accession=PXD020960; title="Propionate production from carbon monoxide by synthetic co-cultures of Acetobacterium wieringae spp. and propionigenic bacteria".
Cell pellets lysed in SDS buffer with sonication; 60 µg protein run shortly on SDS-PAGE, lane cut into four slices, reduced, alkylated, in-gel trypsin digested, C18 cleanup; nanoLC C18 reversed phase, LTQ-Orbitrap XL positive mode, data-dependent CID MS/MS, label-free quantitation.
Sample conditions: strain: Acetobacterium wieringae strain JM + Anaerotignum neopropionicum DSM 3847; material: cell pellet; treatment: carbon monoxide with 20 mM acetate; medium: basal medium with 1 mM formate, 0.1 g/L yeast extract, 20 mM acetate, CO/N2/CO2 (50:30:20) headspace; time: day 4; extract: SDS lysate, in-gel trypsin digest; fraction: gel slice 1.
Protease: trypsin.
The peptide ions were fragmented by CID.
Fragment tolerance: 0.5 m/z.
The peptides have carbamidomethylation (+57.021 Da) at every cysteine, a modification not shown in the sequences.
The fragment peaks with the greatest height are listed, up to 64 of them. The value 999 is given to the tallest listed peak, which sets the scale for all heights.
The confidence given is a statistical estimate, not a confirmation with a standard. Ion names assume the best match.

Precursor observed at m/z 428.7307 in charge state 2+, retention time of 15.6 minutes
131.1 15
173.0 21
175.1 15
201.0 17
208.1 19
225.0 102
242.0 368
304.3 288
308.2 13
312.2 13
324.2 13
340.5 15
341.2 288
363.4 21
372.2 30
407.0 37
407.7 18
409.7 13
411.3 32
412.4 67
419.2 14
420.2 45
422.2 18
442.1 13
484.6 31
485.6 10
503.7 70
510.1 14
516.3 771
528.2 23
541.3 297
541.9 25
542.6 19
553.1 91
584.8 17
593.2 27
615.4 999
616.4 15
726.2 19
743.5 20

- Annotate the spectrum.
  304.3 is y2; 516.3 is y4; 615.4 is y5; 743.5 is y6; 372.2 is y6++; 341.2 is b3; 363.4 is y6-H2O++; 225.0 is b2-NH3; 616.4 is y5 iso1

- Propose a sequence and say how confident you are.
  - IQVPDER, probability 99%

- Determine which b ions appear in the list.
  b3.

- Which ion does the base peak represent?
  m/z 615.4 is labelled y5, which refers to the last 5 residues (VPDER), charge 1+.

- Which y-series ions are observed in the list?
  y2, y4, y5 and y6.

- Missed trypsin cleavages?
  No site was missed.